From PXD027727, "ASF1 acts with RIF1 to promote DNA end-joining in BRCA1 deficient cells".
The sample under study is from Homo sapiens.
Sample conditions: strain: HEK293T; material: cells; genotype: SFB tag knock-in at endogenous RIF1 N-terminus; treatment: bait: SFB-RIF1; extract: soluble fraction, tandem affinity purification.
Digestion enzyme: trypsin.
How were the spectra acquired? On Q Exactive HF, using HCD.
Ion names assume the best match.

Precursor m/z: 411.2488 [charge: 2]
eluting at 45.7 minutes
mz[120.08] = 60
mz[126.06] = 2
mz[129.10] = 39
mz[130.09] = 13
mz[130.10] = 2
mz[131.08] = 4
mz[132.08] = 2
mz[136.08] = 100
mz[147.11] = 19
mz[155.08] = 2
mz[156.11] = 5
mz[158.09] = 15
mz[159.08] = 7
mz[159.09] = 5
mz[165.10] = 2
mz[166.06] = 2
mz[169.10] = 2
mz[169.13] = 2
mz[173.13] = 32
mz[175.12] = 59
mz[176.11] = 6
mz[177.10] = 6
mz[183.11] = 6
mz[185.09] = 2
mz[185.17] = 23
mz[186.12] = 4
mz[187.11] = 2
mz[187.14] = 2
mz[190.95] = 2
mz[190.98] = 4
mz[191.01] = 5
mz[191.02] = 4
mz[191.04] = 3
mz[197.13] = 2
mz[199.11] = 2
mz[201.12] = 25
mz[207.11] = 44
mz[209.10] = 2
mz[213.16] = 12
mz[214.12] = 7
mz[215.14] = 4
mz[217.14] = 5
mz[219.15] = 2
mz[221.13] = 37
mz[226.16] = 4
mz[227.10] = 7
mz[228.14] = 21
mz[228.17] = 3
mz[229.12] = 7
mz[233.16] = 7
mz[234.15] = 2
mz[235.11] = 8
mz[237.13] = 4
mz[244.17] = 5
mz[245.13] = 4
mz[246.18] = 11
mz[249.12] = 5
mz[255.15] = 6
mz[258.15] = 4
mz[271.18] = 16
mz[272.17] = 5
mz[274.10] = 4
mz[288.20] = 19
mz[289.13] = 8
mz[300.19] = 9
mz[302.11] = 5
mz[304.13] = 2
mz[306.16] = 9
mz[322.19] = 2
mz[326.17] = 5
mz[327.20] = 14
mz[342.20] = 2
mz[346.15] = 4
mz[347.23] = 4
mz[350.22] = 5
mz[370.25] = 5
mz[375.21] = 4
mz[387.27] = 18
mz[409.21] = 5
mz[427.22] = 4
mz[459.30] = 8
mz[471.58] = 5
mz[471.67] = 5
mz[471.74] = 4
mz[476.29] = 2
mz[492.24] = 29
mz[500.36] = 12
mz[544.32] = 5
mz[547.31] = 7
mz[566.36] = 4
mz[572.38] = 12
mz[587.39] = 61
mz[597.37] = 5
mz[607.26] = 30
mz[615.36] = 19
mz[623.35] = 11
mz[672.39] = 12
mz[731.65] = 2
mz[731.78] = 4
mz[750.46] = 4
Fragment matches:
Imm-Y: 136.08
y1-NH3: 158.09
y1: 175.12
a2: 207.11
b2: 235.11
y2-NH3: 271.18
y2: 288.20
SIV internal: 300.19
b3-H2O: 304.13
y3-NH3: 370.25
y3: 387.27
y4: 500.36
y5: 587.39
y6: 750.46
Candidates: {"AYSIVIR": "confident"}
Formula: C38H64N10O10
Precursor error: +2.9 ppm
Order not shown by the fragments: none